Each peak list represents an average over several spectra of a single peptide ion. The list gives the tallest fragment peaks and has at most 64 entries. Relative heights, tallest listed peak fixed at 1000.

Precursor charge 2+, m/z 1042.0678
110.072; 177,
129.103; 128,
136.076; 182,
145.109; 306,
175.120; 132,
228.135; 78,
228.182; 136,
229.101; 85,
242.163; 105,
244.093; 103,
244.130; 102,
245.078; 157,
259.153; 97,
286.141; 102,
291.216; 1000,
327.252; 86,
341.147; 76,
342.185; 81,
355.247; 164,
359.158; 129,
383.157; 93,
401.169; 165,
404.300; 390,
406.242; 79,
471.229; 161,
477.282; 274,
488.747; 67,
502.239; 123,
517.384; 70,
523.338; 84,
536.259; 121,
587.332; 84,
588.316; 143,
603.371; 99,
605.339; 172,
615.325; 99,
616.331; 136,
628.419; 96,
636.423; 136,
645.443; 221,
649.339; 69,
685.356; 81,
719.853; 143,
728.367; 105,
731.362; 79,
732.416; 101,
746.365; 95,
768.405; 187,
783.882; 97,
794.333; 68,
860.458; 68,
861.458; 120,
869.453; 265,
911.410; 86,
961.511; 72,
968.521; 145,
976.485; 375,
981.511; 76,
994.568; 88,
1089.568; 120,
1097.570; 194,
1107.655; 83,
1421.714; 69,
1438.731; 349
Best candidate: (itraq4)-K(itraq4)GEEEDISFDQILK(itraq4)
Posterior probability: 99%
PTMs: an iTRAQ 4-plex tag on the N-terminus, an iTRAQ 4-plex tag on K1 and an iTRAQ 4-plex tag on K14 | Calculated mass: 2082.1210 Da | Share of listed intensity explained: 35% | Order not shown by the fragments: K1-E3, S8-D10
Assigned peaks: 145.11: tag ion; 291.22: y1; 404.30: y2; 517.38: y3; 603.37: b3; 628.42: y4-NH3; 645.44: y4; 719.85: b10 2+; 732.42: b4; 783.88: b11 2+; 861.46: b5; 976.49: b6; 994.57: y7; 1089.57: b7; 1107.66: y8

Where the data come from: The sample under study is from Plasmodium falciparum. The fragments were produced by HCD.